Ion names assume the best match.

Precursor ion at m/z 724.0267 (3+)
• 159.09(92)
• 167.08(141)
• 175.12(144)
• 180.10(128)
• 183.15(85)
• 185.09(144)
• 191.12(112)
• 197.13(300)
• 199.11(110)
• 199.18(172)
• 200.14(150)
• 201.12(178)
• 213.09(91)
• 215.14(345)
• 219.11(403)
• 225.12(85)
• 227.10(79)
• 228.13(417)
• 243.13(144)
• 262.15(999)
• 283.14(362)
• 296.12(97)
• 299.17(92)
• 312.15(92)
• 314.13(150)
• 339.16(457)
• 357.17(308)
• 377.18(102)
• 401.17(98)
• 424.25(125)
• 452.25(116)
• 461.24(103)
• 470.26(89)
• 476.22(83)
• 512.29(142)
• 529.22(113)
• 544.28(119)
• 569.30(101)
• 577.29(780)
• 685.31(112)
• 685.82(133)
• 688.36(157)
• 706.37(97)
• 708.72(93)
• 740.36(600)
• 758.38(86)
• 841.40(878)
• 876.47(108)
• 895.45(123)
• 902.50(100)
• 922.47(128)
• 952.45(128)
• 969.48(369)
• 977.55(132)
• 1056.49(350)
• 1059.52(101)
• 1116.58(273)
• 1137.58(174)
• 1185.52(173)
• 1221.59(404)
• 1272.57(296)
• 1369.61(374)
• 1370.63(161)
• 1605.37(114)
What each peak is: int. PS-18 = 167.08; y1 = 175.12; int. PS = 185.09; int. AF-28 = 191.12; int. IN-28 = 200.14; int. SL = 201.12; a2 = 215.14; int. AF = 219.11; b2-18 = 225.12; int. IN = 228.13; b2 = 243.13; y2 = 262.15; int. PSE-18 = 296.12; int. NIA = 299.17; int. PSE = 314.13; b3-18 = 339.16; b3 = 357.17; y3 = 377.18; int. PSES = 401.17; b4-18 = 452.25; b4 = 470.26; int. PSESQ = 529.22; y5 = 577.29; y12^2 = 685.31; b6 = 688.36; y6 = 740.36; y7 = 841.40; y8-17 = 952.45; y8 = 969.48; y9 = 1056.49; y10 = 1185.52; y11 = 1272.57; y12 = 1369.61
Candidate sequences:
#1 EINIAFLPSESQTYSLDSR 99%
Modified residues: none
Chemical formula: C95H148N24O34
Mass error: -0.3 ppm
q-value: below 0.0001
Stretches of unproven order: E1-I2, A5-F6, S15-L16

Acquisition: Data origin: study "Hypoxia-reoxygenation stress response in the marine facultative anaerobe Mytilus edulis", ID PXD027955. Sample source (organism): Mytilus edulis. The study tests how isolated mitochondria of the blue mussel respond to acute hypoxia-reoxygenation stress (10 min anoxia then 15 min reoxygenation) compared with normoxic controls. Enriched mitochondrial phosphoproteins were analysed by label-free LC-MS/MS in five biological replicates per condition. Conditions of this sample: material: digestive gland mitochondria; extract: phosphoprotein enrichment; treatment: normoxic control. For digestion, trypsin was used. These spectra were measured on Q Exactive.